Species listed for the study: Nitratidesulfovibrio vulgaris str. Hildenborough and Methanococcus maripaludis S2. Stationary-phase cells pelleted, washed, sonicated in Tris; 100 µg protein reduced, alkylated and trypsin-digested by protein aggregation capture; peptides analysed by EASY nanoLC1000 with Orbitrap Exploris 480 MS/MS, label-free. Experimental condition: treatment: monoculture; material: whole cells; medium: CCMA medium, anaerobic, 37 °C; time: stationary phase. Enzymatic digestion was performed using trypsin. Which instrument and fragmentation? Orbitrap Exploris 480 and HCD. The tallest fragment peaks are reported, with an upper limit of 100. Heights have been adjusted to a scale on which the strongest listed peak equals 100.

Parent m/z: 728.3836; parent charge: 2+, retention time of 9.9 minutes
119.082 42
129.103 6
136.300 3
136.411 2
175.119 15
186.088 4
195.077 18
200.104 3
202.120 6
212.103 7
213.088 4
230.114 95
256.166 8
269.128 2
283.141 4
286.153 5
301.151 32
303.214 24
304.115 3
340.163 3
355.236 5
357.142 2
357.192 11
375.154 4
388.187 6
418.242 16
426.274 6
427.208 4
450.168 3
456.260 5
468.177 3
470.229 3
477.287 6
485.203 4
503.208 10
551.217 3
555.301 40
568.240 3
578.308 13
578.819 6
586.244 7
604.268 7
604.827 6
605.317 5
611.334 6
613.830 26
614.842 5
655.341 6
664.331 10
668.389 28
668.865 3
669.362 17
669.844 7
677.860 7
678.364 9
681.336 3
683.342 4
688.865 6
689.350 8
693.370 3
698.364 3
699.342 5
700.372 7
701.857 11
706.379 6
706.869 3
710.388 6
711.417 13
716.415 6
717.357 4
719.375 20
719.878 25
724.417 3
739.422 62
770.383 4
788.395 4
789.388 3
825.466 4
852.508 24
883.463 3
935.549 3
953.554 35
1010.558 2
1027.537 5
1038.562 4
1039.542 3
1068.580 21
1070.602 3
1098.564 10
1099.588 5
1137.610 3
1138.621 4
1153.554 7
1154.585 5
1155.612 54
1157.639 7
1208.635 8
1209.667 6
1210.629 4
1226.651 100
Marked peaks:
mz,ion
303.214,y2 +RK
418.242,y3 +D
555.301,y4 +H
668.389,y5 +L
739.422,y6 +A
852.508,y7 +I
953.554,y8 +T
477.287,y8++
1068.580,y9 +D
1155.612,y10 +S
578.308,y10++
1226.651,y11 +A
613.830,y11++
677.860,y12++ +Q
230.114,b2 +TQ
301.151,b3 +A
388.187,b4 +S
503.208,b5 +D
1153.554,b11
129.103,y1-H2O
935.549,y8-H2O
1137.610,y10-H2O
1208.635,y11-H2O
604.827,y11-H2O++
605.317,y11-NH3++
212.103,b2-H2O
213.088,b2-NH3
283.141,b3-H2O
485.203,b5-H2O
586.244,b6-H2O
883.463,b9-H2O
202.120,a2
719.375,p-H2O++
719.878,p-NH3++
200.104,internal QA
304.115,internal SDT
375.154,internal ASDT
678.364,y12++ iso1
1138.621,y10-H2O iso1
Peptide: TQASDTIALHDRK (high)
Modified residues: none
Chemical formula: C60H102N20O22
Monoisotopic mass: 1454.7478 Da
Matched intensity: 66%
Bond coverage: 11 of 12
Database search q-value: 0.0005
Protein: Acetyl-CoA C-acetyltransferase (MMP1212, Q6LXY2)
Residues: 240-252
Cleavage: one end was not made by the enzyme
Stretches of unproven order: R12-K13